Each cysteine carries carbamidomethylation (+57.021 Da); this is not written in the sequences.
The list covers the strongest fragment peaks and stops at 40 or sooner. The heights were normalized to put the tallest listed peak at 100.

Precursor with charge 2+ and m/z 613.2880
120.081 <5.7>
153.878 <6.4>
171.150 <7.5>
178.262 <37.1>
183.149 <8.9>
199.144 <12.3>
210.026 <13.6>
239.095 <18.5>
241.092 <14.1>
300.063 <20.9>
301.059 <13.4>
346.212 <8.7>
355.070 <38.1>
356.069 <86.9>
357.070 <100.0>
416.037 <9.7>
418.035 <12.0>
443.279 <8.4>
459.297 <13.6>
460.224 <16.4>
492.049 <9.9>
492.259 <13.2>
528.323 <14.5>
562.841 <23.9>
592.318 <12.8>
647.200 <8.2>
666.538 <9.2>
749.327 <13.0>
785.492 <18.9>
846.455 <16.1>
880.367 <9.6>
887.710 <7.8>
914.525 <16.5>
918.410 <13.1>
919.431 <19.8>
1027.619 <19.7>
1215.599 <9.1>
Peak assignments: y6 at 749.327; y7 at 880.367; b2 at 199.144; b3 at 346.212; a2 at 171.150; immonium F at 120.081
ID: VVFMGDDTWR (probable, 90%)
Monoisotopic mass: 1224.5597 Da
Share of listed intensity explained: 8%
Cleavages seen: 3 of 9
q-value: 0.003
Protein: GPI ethanolamine phosphate transferase 3, catalytic subunit (Pigo, Q9JJI6)
Residues: 174-183
Measured neutral mass: 1224.561 Da

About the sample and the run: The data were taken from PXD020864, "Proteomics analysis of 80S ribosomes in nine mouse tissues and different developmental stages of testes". The sample was taken from Mus musculus. Experimental condition: material: testis; time: 4 weeks postnatal; extract: 80S ribosome (monosome) proteins. Proteins were proteolysed with trypsin. How were the spectra acquired? On Orbitrap Fusion Lumos, using HCD.